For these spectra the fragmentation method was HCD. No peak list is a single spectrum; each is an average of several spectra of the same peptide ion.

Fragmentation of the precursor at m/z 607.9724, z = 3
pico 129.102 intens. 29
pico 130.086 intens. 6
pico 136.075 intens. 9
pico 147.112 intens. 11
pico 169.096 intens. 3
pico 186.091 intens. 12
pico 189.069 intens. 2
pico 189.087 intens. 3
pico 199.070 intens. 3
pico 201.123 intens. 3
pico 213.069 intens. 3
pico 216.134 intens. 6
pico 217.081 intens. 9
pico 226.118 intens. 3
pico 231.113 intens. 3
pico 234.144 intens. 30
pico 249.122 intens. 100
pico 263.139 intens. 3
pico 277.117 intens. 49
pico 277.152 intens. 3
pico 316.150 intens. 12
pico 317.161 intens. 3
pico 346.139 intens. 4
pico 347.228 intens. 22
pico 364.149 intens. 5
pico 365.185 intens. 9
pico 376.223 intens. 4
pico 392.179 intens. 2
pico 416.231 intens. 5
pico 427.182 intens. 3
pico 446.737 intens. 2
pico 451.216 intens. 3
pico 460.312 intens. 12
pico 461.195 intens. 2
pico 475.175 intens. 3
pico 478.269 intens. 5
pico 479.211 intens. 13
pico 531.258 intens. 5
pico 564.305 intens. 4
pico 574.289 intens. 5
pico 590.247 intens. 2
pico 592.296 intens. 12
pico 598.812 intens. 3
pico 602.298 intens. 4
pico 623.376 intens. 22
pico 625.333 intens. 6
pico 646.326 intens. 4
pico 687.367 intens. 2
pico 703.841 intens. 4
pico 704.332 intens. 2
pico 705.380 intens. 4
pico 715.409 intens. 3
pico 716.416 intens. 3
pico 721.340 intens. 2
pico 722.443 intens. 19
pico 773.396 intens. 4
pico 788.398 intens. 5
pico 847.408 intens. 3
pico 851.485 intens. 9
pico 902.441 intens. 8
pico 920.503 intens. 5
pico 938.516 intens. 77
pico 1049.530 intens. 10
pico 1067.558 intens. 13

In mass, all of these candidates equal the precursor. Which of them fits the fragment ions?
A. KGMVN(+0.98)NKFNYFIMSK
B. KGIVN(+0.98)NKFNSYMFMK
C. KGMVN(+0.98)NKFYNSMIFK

Answer: A
In terms of matched b and y ions, the counts are 14 for A, 2 for B and 11 for C.

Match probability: 0.98
Ion assignments: 129.102 -> y1-H2O; 130.086 -> y1-NH3; 136.075 -> Imm-Y; 147.112 -> y1; 169.096 -> b2-NH3; 216.134 -> y2-H2O; 234.144 -> y2; 317.161 -> b3; 346.139 -> int MVN(+0.98); 365.185 -> y3; 416.231 -> b4; 478.269 -> y4; 531.258 -> b5; 602.298 -> precursor-NH3 3+; 625.333 -> y5; 646.326 -> y10 2+; 703.841 -> y11 2+; 704.332 -> y11 2+ isotope; 773.396 -> b7; 788.398 -> y6; 847.408 -> y14 2+; 902.441 -> y7